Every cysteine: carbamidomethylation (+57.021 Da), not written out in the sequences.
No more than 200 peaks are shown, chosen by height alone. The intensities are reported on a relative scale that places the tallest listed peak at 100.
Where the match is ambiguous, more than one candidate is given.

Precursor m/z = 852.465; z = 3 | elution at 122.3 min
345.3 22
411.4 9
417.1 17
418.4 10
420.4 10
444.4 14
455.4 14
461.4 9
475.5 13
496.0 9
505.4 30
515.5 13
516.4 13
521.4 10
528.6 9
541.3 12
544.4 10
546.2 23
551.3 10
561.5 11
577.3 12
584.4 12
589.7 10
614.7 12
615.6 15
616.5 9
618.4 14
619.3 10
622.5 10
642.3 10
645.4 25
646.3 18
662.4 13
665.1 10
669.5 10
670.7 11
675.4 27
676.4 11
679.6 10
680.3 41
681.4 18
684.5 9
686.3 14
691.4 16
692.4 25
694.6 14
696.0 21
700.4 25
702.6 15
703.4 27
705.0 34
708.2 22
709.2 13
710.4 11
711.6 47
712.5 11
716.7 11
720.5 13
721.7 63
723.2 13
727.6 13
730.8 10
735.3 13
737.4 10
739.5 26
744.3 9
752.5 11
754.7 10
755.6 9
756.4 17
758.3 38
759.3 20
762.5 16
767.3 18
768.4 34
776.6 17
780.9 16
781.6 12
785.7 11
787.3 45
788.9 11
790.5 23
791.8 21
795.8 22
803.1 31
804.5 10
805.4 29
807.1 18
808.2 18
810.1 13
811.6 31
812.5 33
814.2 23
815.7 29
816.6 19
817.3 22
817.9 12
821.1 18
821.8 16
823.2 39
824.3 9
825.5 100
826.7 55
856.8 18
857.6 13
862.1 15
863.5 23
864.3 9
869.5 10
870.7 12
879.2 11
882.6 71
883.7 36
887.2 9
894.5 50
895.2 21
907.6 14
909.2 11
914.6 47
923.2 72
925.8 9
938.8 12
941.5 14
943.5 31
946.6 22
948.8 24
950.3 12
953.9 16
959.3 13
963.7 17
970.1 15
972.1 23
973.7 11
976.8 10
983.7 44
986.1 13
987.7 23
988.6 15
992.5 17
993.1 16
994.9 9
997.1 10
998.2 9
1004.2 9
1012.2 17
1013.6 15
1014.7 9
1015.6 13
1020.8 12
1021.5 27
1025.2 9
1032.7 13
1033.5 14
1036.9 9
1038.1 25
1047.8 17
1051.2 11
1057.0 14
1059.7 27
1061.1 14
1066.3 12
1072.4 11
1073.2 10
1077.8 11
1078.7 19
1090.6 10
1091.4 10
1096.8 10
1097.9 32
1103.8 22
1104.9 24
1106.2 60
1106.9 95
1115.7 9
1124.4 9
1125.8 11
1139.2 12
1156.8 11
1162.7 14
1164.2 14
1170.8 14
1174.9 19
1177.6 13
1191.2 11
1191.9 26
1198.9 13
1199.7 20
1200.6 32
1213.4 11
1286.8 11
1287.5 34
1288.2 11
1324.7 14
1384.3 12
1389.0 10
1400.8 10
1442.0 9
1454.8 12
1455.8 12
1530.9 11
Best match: ALQAAEDLGYAALTALTGGGPVAVGIR
Confidence in the match: 0.99
Calculated monoisotopic mass: 2554.3755 Da | Bonds covered: 13 of 26 | Protein match: Apolipoprotein F (APOF, A0A8V1A3H7) | Protein positions: 251-277 | Taxon: Gallus gallus | Measured neutral mass: 2554.373 Da | Stretches of unproven order: A1-A5, E6-L8, A11-A15, P21-V22, G25-R27
Peak identities: 345.3 = y3; 444.4 = y4; 515.5 = y5; 711.6 = y7; 768.4 = y8; 825.5 = y9; 882.6 = y10; 983.7 = y11; 1096.8 = y12; 762.5 = y17^2; 1051.2 = y22^2; 455.4 = b5; 812.5 = b8; 869.5 = b9; 787.3 = b16^2; 894.5 = b19^2; 923.2 = b20^2; 1106.2 = b24^2; 721.7 = b15-H2O^2; 584.4 = b6 or y13^2; 712.5 = y7 M+1; 883.7 = y10 M+1

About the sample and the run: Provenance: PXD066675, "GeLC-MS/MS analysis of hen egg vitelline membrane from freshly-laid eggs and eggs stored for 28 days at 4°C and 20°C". Organism of origin: Gallus gallus. The study asks how the proteome of the hen egg vitelline membrane changes during 28 days of egg storage at 4 °C and at 20 °C. Membranes from freshly laid eggs and from stored eggs were pooled (six pools of four eggs per condition) and analysed by label-free GeLC-MS/MS in technical triplicate. Experimental condition: strain: Lohmann Tradition laying hens; material: egg vitelline membrane; time: 0 days (freshly laid); treatment: none (freshly laid). The sample was digested using trypsin. Acquisition was done on LTQ Orbitrap Velos. Fragments were measured at unit resolution, so match them within 0.5 m/z.